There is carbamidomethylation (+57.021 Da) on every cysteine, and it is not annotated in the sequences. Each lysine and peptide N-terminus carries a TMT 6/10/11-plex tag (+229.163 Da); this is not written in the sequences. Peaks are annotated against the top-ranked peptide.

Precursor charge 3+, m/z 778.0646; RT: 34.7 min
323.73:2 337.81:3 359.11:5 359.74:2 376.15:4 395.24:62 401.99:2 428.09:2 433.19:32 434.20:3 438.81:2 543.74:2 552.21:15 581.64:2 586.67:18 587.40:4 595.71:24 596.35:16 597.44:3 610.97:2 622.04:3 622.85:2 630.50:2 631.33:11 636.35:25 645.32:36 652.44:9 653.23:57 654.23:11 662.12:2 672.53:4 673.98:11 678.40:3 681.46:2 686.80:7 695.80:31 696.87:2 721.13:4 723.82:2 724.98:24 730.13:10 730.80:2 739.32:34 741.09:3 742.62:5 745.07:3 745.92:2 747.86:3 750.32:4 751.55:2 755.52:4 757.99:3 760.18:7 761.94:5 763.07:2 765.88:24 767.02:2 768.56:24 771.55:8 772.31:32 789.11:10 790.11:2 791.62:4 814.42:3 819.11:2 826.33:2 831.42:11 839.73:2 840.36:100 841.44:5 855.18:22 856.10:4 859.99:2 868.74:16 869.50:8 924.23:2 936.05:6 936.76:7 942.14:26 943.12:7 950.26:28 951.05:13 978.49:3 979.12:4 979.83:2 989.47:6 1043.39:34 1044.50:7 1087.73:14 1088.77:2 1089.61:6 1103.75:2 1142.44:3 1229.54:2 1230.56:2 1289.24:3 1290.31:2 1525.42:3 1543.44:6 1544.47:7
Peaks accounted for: 376.15 -> y1 +K, 433.19 -> y2 +G, 596.35 -> y3 +Y, 653.23 -> y4 +G, 768.56 -> y5 +D, 855.18 -> y6 +S, 1043.39 -> y8 +TS, 1142.44 -> y9 +V, 1229.54 -> y10 +S, 337.81 -> b4²⁺, 789.11 -> b5 +D, 395.24 -> b5²⁺, 989.47 -> b7 +SL, 552.21 -> b8²⁺ +N, 595.71 -> b9²⁺ +S, 645.32 -> b10²⁺ +V, 695.80 -> b11²⁺ +T, 739.32 -> b12²⁺ +S, 840.36 -> b14²⁺ +SD, 868.74 -> b15²⁺ +G, 950.26 -> b16²⁺ +Y, 979.12 -> b17²⁺ +G, 359.11 -> y1-NH3, 750.32 -> y5-H2O, 586.67 -> b9-H2O²⁺, 730.13 -> b12-H2O²⁺, 831.42 -> b14-H2O²⁺, 636.35 -> b10-H2O²⁺ or y4-NH3, 942.14 -> y7 or b16-NH3²⁺, 434.20 -> y2 isotope, 597.44 -> y3 isotope, 654.23 -> y4 isotope, 790.11 -> b5 isotope, 856.10 -> y6 isotope, 1044.50 -> y8 isotope, 1230.56 -> y10 isotope
Proposed sequence: RSSNDSLNSVTSSDGYGK [very strong]
Mass error: +0.5 ppm
Share of listed intensity explained: 68%
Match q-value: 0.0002
From protein: Adenomatous polyposis coli protein (Apc, Q61315)
Protein's organism: Mus musculus
Precursor neutral mass: 2331.172 Da

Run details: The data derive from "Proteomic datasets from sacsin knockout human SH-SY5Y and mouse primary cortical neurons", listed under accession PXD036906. Biological source: Mus musculus. Digestion protease: trypsin. Acquired with CID fragmentation. Fragment m/z values are accurate only to about 0.5.